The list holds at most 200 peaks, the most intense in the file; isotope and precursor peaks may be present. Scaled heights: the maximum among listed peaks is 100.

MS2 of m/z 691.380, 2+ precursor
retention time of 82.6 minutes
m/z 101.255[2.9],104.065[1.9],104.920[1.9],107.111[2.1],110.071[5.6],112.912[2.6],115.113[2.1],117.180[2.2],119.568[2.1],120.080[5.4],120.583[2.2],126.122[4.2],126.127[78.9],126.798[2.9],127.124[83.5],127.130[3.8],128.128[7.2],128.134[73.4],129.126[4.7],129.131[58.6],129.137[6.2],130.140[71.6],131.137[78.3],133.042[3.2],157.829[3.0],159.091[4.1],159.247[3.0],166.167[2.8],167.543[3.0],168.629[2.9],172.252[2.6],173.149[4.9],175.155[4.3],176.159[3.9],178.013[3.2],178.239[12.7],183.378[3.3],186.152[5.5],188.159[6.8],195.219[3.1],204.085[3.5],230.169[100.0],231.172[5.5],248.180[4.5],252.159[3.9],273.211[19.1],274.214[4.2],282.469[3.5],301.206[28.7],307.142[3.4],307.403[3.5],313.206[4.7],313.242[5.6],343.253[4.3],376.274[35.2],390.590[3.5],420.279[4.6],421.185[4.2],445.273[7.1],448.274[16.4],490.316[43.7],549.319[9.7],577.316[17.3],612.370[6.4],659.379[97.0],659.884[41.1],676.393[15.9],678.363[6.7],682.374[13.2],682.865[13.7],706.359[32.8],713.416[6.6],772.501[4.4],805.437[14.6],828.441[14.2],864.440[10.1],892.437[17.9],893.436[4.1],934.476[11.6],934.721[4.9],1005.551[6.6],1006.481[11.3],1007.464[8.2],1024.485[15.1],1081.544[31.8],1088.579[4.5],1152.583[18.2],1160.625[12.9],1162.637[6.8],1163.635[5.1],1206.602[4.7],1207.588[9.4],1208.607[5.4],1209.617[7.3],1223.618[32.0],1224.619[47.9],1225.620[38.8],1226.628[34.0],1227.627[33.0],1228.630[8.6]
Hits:
1. (+229.16)-AFEEWNK(+229.16) [99%]
Formula: C59[13C]8H98N12[15N]2O17; Calculated monoisotopic mass: 1380.7443 Da; Explained intensity: 60%; Bonds covered: 6 of 6; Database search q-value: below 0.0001; From protein: 6-phosphogluconate dehydrogenase, decarboxylating (PGD, A0ABI8A0Y7); Taxon: Felis catus; Stretches of unproven order: none
Fragment matches: 120.080 (immonium F); 126.122 (reporter ion); 126.127 (reporter ion); 127.124 (reporter ion); 127.130 (reporter ion); 128.128 (reporter ion); 128.134 (reporter ion); 129.126 (reporter ion); 129.131 (reporter ion); 129.137 (reporter ion); 130.140 (reporter ion); 131.137 (reporter ion); 159.091 (immonium W); 230.169 (intact tag); 231.172 (intact tag iso1); 273.211 (a1); 274.214 (a1 iso1); 301.206 (b1); 376.274 (y1); 420.279 (a2); 448.274 (b2); 490.316 (y2); 549.319 (a3); 577.316 (b3); 676.393 (y3); 678.363 (a4); 682.374 (precursor-18^2); 682.865 (precursor-17^2); 706.359 (b4); 805.437 (y4); 864.440 (a5); 892.437 (b5); 893.436 (b5 iso1); 934.476 (y5); 1006.481 (b6); 1081.544 (y6)

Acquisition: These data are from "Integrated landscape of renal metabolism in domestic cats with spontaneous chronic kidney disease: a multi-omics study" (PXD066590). Organism(s): Felis catus. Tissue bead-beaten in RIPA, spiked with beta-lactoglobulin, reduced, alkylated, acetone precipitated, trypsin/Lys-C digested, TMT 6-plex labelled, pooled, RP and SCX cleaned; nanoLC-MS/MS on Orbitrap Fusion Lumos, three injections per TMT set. The sample: material: kidney cortex. The protease used was trypsin. Tandem mass spectra were obtained on Orbitrap Fusion Lumos.